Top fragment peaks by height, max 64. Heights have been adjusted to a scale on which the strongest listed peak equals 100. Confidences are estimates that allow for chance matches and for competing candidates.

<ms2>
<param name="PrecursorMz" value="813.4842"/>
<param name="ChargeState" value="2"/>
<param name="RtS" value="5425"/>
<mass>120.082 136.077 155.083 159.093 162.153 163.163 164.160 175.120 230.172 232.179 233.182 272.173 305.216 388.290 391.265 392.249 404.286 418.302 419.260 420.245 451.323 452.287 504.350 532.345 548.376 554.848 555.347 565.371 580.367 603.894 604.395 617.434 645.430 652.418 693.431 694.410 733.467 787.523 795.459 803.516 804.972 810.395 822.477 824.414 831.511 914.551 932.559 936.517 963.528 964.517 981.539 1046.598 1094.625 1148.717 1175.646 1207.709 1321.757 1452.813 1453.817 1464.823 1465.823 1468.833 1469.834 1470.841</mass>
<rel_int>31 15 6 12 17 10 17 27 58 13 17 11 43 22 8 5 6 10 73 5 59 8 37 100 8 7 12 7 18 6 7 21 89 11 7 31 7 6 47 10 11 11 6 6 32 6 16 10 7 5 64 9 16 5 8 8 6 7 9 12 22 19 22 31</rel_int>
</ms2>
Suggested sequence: [+304.2071]-NLIWTNEK[+304.2071]
Conf.: firm
Next best: none close
Mods: a TMTpro tag on the N-terminus and a TMTpro tag on K8
Mass error: +6.4 ppm
Share of listed intensity explained: 58%
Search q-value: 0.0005
Source protein: Synaptotagmin-12 (Syt12, Q920N7)
Location: 309-316
Protein's organism: Mus musculus
Annotation: 159.093 imm. W, 305.216 cleaved tag, 391.265 a1, 419.260 b1, 451.323 y1, 504.350 a2, 532.345 b2, 580.367 y2, 617.434 a3, 645.430 b3, 694.410 y3, 795.459 y4, 803.516 a4, 804.972 precursor-NH3²⁺, 831.511 b4, 914.551 b5-H2O, 932.559 b5, 963.528 y5-H2O, 964.517 y5-NH3, 981.539 y5, 1046.598 b6, 1094.625 y6, 1175.646 b7, 1207.709 y7

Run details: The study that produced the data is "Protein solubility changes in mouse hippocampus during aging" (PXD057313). Sample: Mus musculus. The sample: run type: fraction series; material: hippocampus; fraction: 15. Digested with trypsin. Acquired on Orbitrap Exploris 480 with HCD.